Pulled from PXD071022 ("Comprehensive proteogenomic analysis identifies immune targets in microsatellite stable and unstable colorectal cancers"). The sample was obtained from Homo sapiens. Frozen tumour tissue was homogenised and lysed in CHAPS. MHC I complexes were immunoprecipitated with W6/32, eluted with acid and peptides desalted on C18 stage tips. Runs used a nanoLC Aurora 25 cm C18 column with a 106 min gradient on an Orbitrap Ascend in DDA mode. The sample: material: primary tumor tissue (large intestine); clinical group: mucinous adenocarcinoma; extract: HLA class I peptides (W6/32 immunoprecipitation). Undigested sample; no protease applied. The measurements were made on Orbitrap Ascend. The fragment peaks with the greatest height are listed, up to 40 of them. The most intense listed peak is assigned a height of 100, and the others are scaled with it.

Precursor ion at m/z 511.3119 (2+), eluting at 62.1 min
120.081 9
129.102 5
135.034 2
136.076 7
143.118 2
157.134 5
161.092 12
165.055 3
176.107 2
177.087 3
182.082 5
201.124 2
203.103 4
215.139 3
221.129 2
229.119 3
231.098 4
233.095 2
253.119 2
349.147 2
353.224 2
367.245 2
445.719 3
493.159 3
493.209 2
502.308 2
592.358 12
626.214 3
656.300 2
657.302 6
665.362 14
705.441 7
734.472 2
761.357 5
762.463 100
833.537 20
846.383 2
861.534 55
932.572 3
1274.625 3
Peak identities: 161.092 (y2) | 367.245 (b3) | 592.358 (b6) | 705.441 (b7) | 353.224 (b7^2) | 762.463 (b8) | 861.534 (b9) | 932.572 (b10) | 734.472 (a8) | 833.537 (a9) | 502.308 (prec-H2O^2)
Suggested sequence: RPLPGALGVAA
Estimated probability: 0.99
Other contenders: nothing close
Formula: C46H80N14O12; Error: +1.2 ppm; Matched intensity: 67%; Cleavages seen: 6 of 10; Source protein: Transmembrane 9 superfamily member 3 (TM9SF3, Q9HD45); Position in protein: 2-12; Protein's organism: Homo sapiens; Precursor neutral mass: 1020.609 Da